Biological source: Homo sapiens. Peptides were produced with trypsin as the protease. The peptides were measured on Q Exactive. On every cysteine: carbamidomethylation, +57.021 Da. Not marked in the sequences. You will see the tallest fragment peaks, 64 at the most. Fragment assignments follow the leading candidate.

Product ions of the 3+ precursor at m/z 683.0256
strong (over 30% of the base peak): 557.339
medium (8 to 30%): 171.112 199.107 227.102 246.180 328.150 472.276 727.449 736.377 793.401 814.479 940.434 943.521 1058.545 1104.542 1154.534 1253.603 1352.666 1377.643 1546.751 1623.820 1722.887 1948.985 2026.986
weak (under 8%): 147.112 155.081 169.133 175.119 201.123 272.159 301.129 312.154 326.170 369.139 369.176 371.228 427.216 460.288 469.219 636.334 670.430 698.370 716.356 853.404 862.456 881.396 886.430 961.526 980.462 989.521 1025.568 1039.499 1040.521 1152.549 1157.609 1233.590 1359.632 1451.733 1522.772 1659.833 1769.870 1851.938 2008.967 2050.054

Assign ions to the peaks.
mz,ion
175.12,y1
460.29,y4
557.34,y5
670.43,y6
727.45,y7
814.48,y8
943.52,y9
1058.55,y10
1157.61,y11
469.22,b4
312.15,b6^2+
736.38,b7
793.40,b8
989.52,b10
1104.54,b11
1233.59,b12
1377.64,b14
862.46,y17-H2O^2+
1359.63,b14-H2O
961.53,a10
155.08,PG internal
171.11,GI internal
199.11,PT internal
301.13,HY internal
369.18,GPVD internal

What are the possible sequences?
{"APHYPGIGPVDESGIPTAIR": "99%"}

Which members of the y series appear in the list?
y1, y4, y5, y6, y7, y8, y9, y10 and y11.

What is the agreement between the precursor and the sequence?
By calculation the m/z is 683.0251, which means an error of +0.7 ppm.

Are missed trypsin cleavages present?
No.